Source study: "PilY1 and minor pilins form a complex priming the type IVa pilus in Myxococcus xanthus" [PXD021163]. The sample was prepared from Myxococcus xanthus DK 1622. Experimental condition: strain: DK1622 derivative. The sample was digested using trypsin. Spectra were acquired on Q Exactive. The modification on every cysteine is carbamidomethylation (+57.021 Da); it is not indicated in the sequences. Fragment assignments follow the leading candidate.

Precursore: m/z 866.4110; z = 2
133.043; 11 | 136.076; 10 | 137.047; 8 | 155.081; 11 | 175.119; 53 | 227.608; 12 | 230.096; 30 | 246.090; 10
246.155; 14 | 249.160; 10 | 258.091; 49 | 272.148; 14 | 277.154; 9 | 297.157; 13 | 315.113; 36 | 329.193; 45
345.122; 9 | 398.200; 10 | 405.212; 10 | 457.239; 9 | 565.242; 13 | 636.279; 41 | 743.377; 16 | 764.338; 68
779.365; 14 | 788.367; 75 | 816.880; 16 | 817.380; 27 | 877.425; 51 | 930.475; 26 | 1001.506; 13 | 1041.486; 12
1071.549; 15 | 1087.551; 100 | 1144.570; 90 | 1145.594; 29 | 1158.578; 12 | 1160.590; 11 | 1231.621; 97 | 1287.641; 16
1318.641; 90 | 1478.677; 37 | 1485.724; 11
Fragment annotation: immonium C(cam) at 133.043, int. GP at 155.081, y1 at 175.119, int. PC-CO at 230.096, int. PC at 258.091, int. GPC at 315.113, int. PCS at 345.122, y3 at 405.212, y4 at 565.242, y5 at 636.279, y6 at 764.338, y14-H2O^2 at 779.365, y14^2 at 788.367, y15^2 at 816.880, y15^2 M+1 at 817.380, y7 at 877.425, y9 at 1087.551, y10 at 1144.570, y11 at 1231.621, y12 at 1318.641, y13 at 1478.677
Best hit: VGPCSSGPILQACTER
Match confidence: almost certain
Mods: only the fixed ones | Calculated mass: 1730.8080 Da | Intensity explained: 74% | Bond coverage: 13 of 15 | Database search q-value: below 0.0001 | From protein: Lipoprotein (MXAN_5632, Q1D0Q2) | Location: 43-58 | Species: Myxococcus xanthus | Precursor neutral mass: 1730.807 Da | Order not shown by the fragments: P8-I9, T14-E15